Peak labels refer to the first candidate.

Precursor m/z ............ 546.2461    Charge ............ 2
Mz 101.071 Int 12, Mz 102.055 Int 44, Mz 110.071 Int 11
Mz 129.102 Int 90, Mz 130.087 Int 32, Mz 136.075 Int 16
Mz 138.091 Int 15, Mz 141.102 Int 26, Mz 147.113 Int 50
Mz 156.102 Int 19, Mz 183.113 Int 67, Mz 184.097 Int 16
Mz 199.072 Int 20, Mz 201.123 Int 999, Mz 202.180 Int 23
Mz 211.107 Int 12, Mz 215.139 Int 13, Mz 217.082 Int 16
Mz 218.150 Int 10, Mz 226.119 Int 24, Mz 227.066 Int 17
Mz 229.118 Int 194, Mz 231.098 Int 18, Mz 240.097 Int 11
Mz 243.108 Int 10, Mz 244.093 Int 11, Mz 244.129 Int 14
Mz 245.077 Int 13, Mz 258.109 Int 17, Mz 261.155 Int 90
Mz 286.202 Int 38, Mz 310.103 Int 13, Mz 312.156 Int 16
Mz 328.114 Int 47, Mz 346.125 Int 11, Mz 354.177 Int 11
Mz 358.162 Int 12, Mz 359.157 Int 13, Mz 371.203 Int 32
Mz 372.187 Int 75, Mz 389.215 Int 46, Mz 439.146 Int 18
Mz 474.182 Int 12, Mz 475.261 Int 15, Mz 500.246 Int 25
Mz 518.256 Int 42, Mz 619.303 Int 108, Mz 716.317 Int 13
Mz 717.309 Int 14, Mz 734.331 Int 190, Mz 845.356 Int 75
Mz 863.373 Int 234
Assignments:
147.11,y(1) +K
261.16,y(2) +N
389.22,y(3) +Q
518.26,y(4) +E
619.30,y(5) +T
734.33,y(6) +D
863.37,y(7) +E
229.12,b(2) +DL
358.16,b(3) +E
129.10,y(1)-H2O
130.09,y(1)-NH3
244.13,y(2)-NH3
371.20,y(3)-H2O
372.19,y(3)-NH3
500.25,y(4)-H2O
716.32,y(6)-H2O
717.31,y(6)-NH3
359.16,y(6)-NH3++
845.36,y(7)-H2O
211.11,b(2)-H2O
201.12,a(2)
199.07,internal DT-H2O
217.08,internal DT
227.07,internal ED-H2O
231.10,internal TE
240.10,internal EQ-H2O
243.11,internal QN
245.08,internal ED
258.11,internal EQ
328.11,internal EDT-H2O
346.13,internal EDT
474.18,internal DTEQ
101.07,imm Q
102.06,imm E
Best hit: DLEDTEQNK (high)
Modified residues: none; Molecular formula: C43H70N12O21; Theoretical neutral mass: 1090.4778 Da; Precursor mass error: -0.2 ppm; Intensity explained: 88%; Backbone bonds with an ion: 7 of 8; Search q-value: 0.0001; From protein: Structural maintenance of chromosomes protein (smc3, Q803N2); Protein positions: 419-427; Species: Danio rerio; Order taken from the database: D1-L2

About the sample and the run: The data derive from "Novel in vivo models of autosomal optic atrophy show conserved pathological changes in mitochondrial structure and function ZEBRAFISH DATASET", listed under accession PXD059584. This sample is of Danio rerio origin. Proteolysis: trypsin. These spectra were measured on Q Exactive. Processing: isotope clusters collapsed and converted to charge 1; other peaks left as measured.